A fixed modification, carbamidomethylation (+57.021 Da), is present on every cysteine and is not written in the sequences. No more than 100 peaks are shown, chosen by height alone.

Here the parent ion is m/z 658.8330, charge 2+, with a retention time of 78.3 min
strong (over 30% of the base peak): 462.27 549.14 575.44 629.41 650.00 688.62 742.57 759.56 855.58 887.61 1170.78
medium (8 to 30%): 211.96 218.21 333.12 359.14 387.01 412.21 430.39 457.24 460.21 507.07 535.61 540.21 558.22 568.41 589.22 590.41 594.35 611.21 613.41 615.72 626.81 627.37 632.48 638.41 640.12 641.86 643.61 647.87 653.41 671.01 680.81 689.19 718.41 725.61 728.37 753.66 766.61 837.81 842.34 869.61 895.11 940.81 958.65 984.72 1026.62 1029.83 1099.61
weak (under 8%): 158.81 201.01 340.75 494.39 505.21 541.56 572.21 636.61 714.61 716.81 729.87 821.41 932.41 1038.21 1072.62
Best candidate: SAEAAQALIEDAK
How sure: 99%
Calculated mass: 1315.6620 Da
Explained intensity: 52%
Cleavages seen: 11 of 12
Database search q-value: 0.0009
Stretches of unproven order: A2-E3
Explained peaks:
ion	m/z
y2	218.21
y3	333.12
y4	462.27
y5	575.44
y6	688.62
y7	759.56
y8	887.61
y9	958.65
y10	1029.83
y12(2+)	615.72
b4	359.14
b5	430.39
b6	558.22
b7	629.41
b8	742.57
b9	855.58
b10	984.72
b11	1099.61
b12	1170.78
y8-H2O	869.61
b5-H2O	412.21
b6-H2O	540.21
a8	714.61
p-H2O(2+)	650.00

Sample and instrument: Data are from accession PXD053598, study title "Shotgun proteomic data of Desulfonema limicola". This sample is of Desulfonema limicola str. Jadebusen origin. Sample conditions: strain: Jadebusen; material: cells; extract: whole-cell urea/thiourea lysate, tryptic in-solution digest (shotgun). Proteolysis was carried out with trypsin. Note that the instrument was Bruker Daltonics amaZon series. MS2 resolution: low (0.5 m/z tolerance).